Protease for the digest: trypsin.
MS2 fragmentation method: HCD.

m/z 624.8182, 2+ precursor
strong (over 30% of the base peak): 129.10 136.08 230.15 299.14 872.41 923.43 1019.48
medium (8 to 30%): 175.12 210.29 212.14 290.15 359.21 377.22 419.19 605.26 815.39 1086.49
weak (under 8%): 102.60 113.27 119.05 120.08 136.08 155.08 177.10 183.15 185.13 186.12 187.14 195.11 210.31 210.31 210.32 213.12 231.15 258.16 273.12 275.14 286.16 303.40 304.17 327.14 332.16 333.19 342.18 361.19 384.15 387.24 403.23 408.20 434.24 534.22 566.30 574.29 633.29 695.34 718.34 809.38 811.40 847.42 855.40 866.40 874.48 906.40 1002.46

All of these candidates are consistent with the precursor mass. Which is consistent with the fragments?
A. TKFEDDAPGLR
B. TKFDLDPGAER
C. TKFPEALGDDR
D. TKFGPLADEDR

The answer is D, TKFGPLADEDR. Compare the matched b and y ions: 6 for A, 7 for B, 7 for C and 14 for D.

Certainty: 0.99
Identified fragments: y1 (175.12), y2 (290.15), y3 (419.19), y4 (534.22), y5 (605.26), y6 (718.34), y7 (815.39), y7++ (408.20), y8 (872.41), y9 (1019.48), y10++ (574.29), b2 (230.15), b3 (377.22), b4 (434.24), y2-NH3 (273.12), y9-NH3 (1002.46), b2-H2O (212.14), b2-NH3 (213.12), b3-H2O (359.21), GP internal (155.08), LA internal (185.13), KFG internal (333.19), imm F (120.08)
Probable co-eluting peptide: YYGGNEYIDR (2+), giving b2 (327.14), b3 (384.15), y3 (403.23), y4 (566.30), y5 (695.34), y6 (809.38), y7 (866.40), y8 (923.43), y9 (1086.49)